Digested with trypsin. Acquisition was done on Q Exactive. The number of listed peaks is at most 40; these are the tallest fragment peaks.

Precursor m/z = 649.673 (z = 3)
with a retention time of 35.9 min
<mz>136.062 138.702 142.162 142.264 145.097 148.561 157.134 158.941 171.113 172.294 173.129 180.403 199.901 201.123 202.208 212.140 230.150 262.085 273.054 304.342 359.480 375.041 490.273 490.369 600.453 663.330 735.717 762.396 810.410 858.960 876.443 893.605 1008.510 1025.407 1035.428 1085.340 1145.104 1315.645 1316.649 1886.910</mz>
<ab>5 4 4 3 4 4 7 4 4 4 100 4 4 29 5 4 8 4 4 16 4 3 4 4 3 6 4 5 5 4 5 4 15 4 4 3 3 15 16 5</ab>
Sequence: TVTTTKPNVENVGQTTEK (confidence 90%)
Elemental formula: C81H139N23O32; Calculated monoisotopic mass: 1945.9956 Da; Backbone bonds with an ion: 5 of 17; Observed mass: 1945.997 Da
What each peak is:
663.330  y6
762.396  y7
876.443  y8
1315.645  y12
201.123  b2
173.129  a2
212.140  int(TK-H2O)
230.150  int(TK)
1316.649  y12 13C